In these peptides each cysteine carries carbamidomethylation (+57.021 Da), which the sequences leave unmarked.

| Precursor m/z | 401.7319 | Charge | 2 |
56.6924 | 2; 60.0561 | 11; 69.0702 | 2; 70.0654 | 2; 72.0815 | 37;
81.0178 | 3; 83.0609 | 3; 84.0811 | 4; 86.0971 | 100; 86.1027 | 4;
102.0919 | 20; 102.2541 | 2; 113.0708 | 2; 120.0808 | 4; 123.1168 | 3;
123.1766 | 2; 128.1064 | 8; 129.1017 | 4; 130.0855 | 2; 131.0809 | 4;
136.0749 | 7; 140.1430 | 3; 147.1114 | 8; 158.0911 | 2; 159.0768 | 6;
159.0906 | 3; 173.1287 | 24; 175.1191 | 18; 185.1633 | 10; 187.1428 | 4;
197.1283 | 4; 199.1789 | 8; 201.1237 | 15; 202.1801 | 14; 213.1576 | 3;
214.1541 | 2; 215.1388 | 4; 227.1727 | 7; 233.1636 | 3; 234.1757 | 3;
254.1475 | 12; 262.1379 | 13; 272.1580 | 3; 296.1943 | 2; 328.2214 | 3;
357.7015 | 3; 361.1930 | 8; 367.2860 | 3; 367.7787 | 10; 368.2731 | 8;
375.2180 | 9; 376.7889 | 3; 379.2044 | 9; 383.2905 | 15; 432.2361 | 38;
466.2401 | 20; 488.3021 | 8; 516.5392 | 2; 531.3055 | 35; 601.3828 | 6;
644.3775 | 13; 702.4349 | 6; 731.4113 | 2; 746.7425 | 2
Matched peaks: 175.1191 [y1]; 361.1930 [y2]; 432.2361 [y3]; 531.3055 [y4]; 644.3775 [y5]; 731.4113 [y6]; 159.0768 [b2]; 272.1580 [b3]; 158.0911 [y1-NH3]; 357.7015 [y6-NH3++]; 254.1475 [b3-H2O]; 131.0809 [a2]; 173.1287 [internal-SL-CO]; 185.1633 [internal-LV-CO]; 201.1237 [internal-SL]; 213.1576 [internal-LV]; 72.0815 [imm. V]; 86.0971 [imm. L/I]; 159.0906 [imm. W]
Proposed sequence: ASLVAWR
ID confidence: 99%
Modifications: none; Mass error: -0.6 ppm; Matched intensity: 56%; Backbone bonds with an ion: 6 of 6; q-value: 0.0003; From protein: Mitochondrial import inner membrane translocase subunit TIM14 (BJF96_g9192, A0A2J8DHZ0); Taxon: Verticillium dahliae; Observed mass: 801.449 Da; Residues whose order the peaks leave open: none

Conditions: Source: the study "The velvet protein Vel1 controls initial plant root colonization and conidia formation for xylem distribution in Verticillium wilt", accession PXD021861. The analysed material came from Verticillium dahliae JR2. Cleavage enzyme: trypsin. Instrument | Q Exactive HF. Charge deconvolution was applied to those fragments whose charge was readable.